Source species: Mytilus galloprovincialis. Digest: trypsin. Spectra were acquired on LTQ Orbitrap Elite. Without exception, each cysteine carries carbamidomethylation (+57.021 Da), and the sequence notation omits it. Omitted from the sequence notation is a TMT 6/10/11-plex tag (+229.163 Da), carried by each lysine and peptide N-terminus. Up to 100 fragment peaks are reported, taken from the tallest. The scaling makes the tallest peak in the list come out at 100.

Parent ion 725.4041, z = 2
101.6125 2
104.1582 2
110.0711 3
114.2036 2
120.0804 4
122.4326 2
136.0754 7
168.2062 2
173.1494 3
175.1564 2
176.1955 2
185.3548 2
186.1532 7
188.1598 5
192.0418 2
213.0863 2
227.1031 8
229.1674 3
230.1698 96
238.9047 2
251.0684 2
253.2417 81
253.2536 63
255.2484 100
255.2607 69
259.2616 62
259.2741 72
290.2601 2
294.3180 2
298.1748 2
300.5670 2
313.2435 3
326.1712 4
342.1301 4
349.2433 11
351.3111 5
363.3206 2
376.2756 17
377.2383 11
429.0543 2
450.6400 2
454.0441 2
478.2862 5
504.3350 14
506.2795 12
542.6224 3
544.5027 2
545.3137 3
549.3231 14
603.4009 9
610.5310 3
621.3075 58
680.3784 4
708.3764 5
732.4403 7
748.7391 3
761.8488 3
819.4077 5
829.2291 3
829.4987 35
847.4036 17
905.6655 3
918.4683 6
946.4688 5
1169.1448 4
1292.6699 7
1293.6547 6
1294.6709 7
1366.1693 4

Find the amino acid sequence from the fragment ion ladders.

The neutral mass of the precursor (m/z 725.4041, 2+) is 1448.794 Da.

y ladder as read from the C-terminus, with water plus a proton (19.018) as the base:
y1 376.2756: +357.2578 = K(+229.16)
y2 504.3350: +128.0594 = Q
y3 603.4009: +99.0659 = V
y4 732.4403: +129.0394 = E
y5 829.4987: +97.0584 = P
From the last y ion up to MH+: 620.30 = a gap (residues unknown)

Stepping through the b ions from the N-terminus, beginning from a proton (1.007):
b1 377.2383: +376.2310 = F with the terminal +229.16
b2 506.2795: +129.0412 = E
b3 621.3075: +115.0280 = D
b5 847.4036: +226.0961 = perhaps E + P (order unknown)
b6 946.4688: +99.0652 = V
Gap between the last b ion and the whole peptide (MH+, less water): 485.32 = perhaps K(+229.16) + Q (order unknown)

Record: peptide FEDPEVQK, matched; mass 1448.792 Da, calculated.

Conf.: 99%
Identified fragments:
mz,ion
120.0804,immonium F
230.1698,tag ion
326.1712,int. PEV
342.1301,int. EDP
349.2433,a1
376.2756,y1
377.2383,b1
478.2862,a2
504.3350,y2
506.2795,b2
603.4009,y3
621.3075,b3
732.4403,y4
819.4077,a5
829.4987,y5
847.4036,b5
946.4688,b6